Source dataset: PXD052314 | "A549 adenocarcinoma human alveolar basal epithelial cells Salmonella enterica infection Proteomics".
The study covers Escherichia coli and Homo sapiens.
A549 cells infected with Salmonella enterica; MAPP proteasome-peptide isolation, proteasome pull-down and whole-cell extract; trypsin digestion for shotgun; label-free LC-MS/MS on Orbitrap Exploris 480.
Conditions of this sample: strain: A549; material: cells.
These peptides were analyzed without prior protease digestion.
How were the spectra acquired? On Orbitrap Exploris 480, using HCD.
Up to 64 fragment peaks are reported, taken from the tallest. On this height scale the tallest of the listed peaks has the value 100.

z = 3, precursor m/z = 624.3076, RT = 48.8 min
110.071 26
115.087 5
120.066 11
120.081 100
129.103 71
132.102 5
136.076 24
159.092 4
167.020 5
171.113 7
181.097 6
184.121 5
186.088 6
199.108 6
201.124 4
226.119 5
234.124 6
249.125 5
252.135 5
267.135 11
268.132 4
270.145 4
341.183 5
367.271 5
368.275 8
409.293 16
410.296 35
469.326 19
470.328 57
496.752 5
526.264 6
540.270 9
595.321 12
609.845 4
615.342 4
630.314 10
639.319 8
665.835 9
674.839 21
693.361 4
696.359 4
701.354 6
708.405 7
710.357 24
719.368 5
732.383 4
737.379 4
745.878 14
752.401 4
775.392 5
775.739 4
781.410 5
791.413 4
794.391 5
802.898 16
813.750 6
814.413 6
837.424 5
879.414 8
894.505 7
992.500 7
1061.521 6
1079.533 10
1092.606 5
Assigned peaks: {"y1": 120.066, "y2": 267.135, "b7": 879.414, "b8": 992.500, "b8²⁺": 496.752, "b9": 1079.533, "b9²⁺": 540.270, "b11²⁺": 639.319, "b12²⁺": 674.839, "b13²⁺": 710.357, "b14²⁺": 745.878, "b15²⁺": 802.898, "y2-H2O": 249.125, "b9-H2O": 1061.521, "b11-H2O²⁺": 630.314, "b12-H2O²⁺": 665.835, "b13-H2O²⁺": 701.354, "b15-NH3²⁺": 794.391, "int. PT-CO": 171.113, "int. PT-H2O": 181.097, "int. AN": 186.088, "int. PT": 199.108, "int. LS": 201.124, "int. PTA-H2O": 252.135, "int. PTA": 270.145, "int. PTAA": 341.183, "int. PTAAAN": 526.264, "immonium F": 120.081, "immonium Y": 136.076}
Best hit: KMRNGYELSPTAAANFT (99%)
PTMs: none | Intensity explained: 49% | Backbone bonds with an ion: 9 of 16 | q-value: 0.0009 | Protein's organism: Homo sapiens
Probably mixed in: KNADELVKQKIHPTSVISGYRL/4 at m/z 624.85, with y1 132.102, y5 595.321, y6 708.405, y8 894.505, y10 1092.606